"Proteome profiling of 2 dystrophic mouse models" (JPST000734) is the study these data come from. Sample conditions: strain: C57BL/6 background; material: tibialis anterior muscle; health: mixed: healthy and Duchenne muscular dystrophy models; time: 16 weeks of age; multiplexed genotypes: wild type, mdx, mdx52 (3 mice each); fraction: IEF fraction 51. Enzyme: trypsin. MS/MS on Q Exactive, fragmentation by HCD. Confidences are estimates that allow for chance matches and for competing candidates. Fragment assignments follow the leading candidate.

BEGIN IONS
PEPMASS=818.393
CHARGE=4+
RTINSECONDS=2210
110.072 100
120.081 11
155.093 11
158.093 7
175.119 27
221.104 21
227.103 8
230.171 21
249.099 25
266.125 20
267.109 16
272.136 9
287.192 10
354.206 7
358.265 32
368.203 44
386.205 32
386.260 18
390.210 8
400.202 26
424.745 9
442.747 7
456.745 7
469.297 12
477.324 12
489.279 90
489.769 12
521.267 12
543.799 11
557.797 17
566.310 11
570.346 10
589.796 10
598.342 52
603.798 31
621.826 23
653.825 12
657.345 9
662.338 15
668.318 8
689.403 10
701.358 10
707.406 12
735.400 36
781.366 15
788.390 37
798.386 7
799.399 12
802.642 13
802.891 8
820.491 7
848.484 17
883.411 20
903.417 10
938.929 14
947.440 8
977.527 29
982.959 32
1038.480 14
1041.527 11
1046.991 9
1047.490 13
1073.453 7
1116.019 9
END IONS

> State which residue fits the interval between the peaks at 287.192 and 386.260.
The spacing comes out at 99.068. That corresponds to valine (V), residue mass 99.068.

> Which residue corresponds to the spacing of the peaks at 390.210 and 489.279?
The observed gap, 99.069, agrees with the residue mass of valine (V), 99.068.

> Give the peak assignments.
mz,ion
110.072,immonium H
120.081,immonium F
158.093,y1-NH3
175.119,y1
227.103,int PE
230.171,whole tag
249.099,int EH-H2O
266.125,int HQ
267.109,int EH
272.136,y2-NH3
287.192,b1
358.265,a2
386.260,b2
390.210,y3
400.202,b5++
456.745,b6++
469.297,b3-CH4SO
489.279,y4
521.267,b7++
589.796,b8++
598.342,b4-CH4SO
603.798,y10++
653.825,b9++
662.338,b4
668.318,y11++
701.358,y6
735.400,b5-CH4SO
781.366,y13++
788.390,y7
799.399,b5
848.484,b6-CH4SO
883.411,y15++
903.417,y8
938.929,y16-NH3++
947.440,y16++
977.527,b7-CH4SO
982.959,y17++
1038.480,y18-NH3++
1041.527,b7
1046.991,y18++
1047.490,y18++ M+1

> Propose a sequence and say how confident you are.
1. [TMT6plex]-GVM[Oxidation]EHLEHQAQGFPEEFRDSPDVTNR	0.99

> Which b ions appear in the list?
b1, b2, b4, b5, b6, b7, b8 and b9.

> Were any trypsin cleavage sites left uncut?
No cut occurred after R18, so the count is 1.